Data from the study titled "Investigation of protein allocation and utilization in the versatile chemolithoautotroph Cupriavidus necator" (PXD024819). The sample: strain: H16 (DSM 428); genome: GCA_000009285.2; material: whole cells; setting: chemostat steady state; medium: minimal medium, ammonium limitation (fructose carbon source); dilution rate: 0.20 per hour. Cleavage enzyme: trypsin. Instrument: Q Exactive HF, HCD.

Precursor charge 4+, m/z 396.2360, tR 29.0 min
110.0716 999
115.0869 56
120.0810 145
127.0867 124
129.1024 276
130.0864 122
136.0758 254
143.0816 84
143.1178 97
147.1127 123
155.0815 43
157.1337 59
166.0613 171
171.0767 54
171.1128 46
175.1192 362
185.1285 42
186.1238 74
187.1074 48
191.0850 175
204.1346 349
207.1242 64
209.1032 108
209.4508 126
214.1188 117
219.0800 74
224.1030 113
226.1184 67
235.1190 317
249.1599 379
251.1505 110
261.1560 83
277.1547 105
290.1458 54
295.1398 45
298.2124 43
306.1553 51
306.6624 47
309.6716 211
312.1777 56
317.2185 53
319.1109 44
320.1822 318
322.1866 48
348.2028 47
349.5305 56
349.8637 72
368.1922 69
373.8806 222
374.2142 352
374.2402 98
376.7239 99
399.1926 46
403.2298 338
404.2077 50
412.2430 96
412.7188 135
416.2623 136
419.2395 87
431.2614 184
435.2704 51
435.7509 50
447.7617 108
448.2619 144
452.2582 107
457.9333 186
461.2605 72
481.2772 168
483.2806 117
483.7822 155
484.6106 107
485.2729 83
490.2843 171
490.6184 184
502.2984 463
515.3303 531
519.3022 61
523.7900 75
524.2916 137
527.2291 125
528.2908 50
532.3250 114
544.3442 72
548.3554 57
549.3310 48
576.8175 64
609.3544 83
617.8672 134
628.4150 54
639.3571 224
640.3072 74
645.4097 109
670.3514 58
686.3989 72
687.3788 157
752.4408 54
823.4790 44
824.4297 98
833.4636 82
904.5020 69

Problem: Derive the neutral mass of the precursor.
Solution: A neutral mass of 1580.915 Da follows from (m/z − 1.00728) × 4.

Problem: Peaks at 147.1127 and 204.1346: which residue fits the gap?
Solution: For a gap of 57.0219, the match is glycine (G), with residue mass 57.0215.

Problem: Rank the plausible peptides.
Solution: LPHALLIHGQQGIGK
Assignment confidence: near certain
Other possibilities: n/a

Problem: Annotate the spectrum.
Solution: 110.07 -> immonium H, 129.10 -> y1-H2O, 130.09 -> y1-NH3, 147.11 -> y1, 186.12 -> y2-H2O, 187.11 -> y2-NH3, 204.13 -> y2, 298.21 -> ALL internal, 306.16 -> PHA internal, 317.22 -> y3, 322.19 -> HAL internal, 348.20 -> b3, 374.24 -> y4, 404.21 -> y8-NH3²⁺, 412.24 -> y12³⁺, 412.72 -> y8²⁺, 419.24 -> b4, 435.27 -> HALL internal, 457.93 -> y13³⁺, 485.27 -> y5-NH3, 490.28 -> y14³⁺, 490.62 -> y14³⁺ 13C, 502.30 -> y5, 532.33 -> b5, 609.35 -> y12-NH3²⁺, 617.87 -> y12²⁺, 645.41 -> b6, 670.35 -> y7-NH3, 686.40 -> y13²⁺, 687.38 -> y7, 824.43 -> y8
Likely also present: M(ox)AAAALHVLDR, 3+, precursor 395.21. Ions: 175.12 -> y1, 219.08 -> b2, 290.15 -> y2, 403.23 -> y3, 639.36 -> y5, 752.44 -> y6, 823.48 -> y7